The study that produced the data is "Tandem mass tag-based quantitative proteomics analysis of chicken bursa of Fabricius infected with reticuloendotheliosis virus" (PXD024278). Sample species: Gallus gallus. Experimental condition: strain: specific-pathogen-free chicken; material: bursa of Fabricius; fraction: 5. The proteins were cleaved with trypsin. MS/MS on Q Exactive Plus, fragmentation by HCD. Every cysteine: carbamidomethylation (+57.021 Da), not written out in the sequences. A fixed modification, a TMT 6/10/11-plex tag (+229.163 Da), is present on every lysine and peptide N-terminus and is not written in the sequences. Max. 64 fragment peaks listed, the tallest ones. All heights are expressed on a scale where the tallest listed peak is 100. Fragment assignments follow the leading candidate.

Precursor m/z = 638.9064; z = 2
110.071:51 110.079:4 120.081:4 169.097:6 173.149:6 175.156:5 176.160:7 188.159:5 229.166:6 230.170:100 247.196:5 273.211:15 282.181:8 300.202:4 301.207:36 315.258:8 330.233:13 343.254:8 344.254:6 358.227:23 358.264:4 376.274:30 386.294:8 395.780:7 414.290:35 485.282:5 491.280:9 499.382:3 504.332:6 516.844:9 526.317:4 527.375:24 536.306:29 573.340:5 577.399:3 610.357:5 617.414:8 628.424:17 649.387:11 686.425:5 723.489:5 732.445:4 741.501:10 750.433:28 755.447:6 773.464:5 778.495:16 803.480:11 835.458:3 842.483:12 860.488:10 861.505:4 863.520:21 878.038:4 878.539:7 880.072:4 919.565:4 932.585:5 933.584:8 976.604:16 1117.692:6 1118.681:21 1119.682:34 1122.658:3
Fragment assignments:
230.17: cleaved tag
301.21: b1
414.29: b2
376.27: y1
536.31: y2
750.43: y4
527.38: b3
863.52: y5
628.42: b4
976.60: y6
273.21: a1
649.39: y3
741.50: b5
386.29: a2
723.49: b5-H2O
358.26: y1-H2O
499.38: a3
Sequence: AIITICK, probability 99%
Modifications: only the fixed ones | Monoisotopic mass: 1275.7990 Da | Precursor mass error: -0.6 ppm | Bond coverage: 6 of 6 | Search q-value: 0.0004 | Protein: Small ribosomal subunit protein uS5m (MRPS5, A0A8V0YYB2) | Residues: 325-331 | Species: Gallus gallus | Measured neutral mass: 1275.798 Da | Order not shown by the fragments: none